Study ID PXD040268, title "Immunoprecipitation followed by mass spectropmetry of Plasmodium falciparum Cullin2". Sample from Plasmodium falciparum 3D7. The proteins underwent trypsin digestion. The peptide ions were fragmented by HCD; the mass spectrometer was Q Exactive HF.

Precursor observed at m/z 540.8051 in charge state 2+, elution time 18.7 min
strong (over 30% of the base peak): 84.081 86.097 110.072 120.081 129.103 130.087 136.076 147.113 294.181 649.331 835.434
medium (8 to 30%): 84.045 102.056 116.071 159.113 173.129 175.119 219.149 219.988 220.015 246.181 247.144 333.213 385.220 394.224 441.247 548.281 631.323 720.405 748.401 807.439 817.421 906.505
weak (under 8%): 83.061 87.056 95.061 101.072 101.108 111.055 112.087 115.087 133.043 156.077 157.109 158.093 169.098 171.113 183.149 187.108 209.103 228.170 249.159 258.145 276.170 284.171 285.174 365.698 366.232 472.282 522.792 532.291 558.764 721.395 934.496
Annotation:
y1 +K: 147.113
y2 +V: 246.181
y3 +S: 333.213
b3 +RLD: 385.220
b4 +Y: 548.281
b5 +T: 649.331
b6 +V: 748.401
b7 +S: 835.434
b8 +V: 934.496
y1-H2O: 129.103
y1-NH3: 130.087
y2-H2O: 228.170
y8-H2O: 906.505
b5-H2O: 631.323
b6-H2O^2: 365.698
b7-H2O: 817.421
a6: 720.405
a7: 807.439
prec-NH3^2: 532.291
int VS-CO: 159.113
int VS-H2O: 169.098
int VS: 187.108
immonium K-NH3: 84.081
immonium L/I: 86.097
immonium K: 101.108
immonium R-NH3: 112.087
immonium Y: 136.076
ID: RLDYTVSVK (99%)
Share of listed intensity explained: 64%
Protein match: Plasmodium RESA N-terminal domain-containing protein (PF3D7_0801000, Q8IAK9)
Protein positions: 1093-1101
Species: Plasmodium falciparum
Observed mass: 1079.596 Da
Order taken from the database: R1-D3